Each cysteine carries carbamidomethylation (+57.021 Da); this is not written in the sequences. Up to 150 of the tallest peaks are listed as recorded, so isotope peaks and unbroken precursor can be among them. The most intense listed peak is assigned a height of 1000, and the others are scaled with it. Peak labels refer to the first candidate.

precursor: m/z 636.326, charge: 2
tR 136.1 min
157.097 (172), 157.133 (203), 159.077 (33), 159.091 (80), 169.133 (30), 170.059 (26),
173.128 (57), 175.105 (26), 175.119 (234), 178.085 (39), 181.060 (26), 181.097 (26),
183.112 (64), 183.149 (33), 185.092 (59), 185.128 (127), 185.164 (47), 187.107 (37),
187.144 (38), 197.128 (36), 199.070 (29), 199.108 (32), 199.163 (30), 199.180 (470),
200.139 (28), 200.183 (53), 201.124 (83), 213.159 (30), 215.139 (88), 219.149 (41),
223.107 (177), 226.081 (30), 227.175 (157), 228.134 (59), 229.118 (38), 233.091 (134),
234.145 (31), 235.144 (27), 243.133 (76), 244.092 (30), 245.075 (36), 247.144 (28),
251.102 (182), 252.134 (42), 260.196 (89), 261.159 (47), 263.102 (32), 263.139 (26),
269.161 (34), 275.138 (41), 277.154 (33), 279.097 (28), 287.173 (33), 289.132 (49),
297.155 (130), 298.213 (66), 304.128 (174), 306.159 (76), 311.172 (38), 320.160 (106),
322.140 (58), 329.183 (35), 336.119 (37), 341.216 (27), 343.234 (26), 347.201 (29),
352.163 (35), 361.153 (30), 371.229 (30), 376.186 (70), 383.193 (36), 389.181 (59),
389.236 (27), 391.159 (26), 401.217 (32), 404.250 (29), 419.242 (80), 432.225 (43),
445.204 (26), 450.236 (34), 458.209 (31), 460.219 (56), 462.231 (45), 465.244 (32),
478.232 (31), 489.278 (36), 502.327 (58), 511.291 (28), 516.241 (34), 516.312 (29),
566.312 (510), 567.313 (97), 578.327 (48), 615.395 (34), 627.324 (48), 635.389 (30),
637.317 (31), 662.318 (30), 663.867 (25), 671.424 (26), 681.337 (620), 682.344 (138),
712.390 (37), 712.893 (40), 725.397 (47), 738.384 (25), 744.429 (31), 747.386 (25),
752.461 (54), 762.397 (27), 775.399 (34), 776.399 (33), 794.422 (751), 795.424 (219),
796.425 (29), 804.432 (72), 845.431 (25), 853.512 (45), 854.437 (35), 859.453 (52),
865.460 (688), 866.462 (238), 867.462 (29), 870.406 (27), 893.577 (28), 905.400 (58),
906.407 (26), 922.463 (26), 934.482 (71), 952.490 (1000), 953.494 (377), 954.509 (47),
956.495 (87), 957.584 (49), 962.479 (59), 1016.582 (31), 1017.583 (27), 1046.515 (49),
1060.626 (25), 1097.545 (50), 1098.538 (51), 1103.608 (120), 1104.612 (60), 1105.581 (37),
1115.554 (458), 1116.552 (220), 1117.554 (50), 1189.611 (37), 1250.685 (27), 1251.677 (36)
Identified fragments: y1 at 175.119; y2 at 306.159; y3 at 419.242; y4 at 566.312; y5 at 681.337; y6 at 794.422; y7 at 865.460; y8 at 952.490; y9 at 1115.554; b2 at 157.097; b3 at 320.160; b5 at 478.232; y2-NH3 at 289.132; y8-H2O at 934.482; b4-H2O at 389.181; b5-H2O at 460.219; a5 at 450.236; prec-H2O(2+) at 627.324; int. AI-CO at 157.133; int. SA at 159.077; int. AI at 185.128; int. ID-CO at 201.124; int. YS-CO at 223.107; int. ID at 229.118; int. YS-H2O at 233.091; int. VY-CO at 235.144; int. YS at 251.102; int. FL at 261.159; int. DF at 263.102; int. VY at 263.139; int. YSA-H2O at 304.128; int. YSA at 322.140; int. IDF at 376.186; y4+i at 567.313; y5+i at 682.344; y6+i at 795.424; y6+2i at 796.425; y7+i at 866.462; y7+2i at 867.462; y8+i at 953.494; y9+i at 1116.552; y9+2i at 1117.554
Match: GVYSAIDFLMR - almost certain, 99%
PTMs: none
Elemental formula: C58H90N14O16S
Calculated mass: 1270.6380 Da
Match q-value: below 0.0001
Source protein: Glutamate synthase small subunit gltD (gltD, O67845)
Protein positions: 262-272
Organism: Aquifex aeolicus
Apparently also in the isolation window: LIALENFSYTHILELK [z=3] - b2 at 227.175; y2 at 260.196; b3 at 298.213; y3 at 389.236; y6 at 752.461; y7 at 853.512; y8 at 1016.582; y9 at 1103.608; y10 at 1250.685

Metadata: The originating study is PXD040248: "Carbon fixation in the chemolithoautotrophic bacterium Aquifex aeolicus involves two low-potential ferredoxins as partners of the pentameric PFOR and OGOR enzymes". This one is from Aquifex aeolicus. Cleavage enzyme: trypsin. Spectra from Q Exactive, fragmentation method HCD.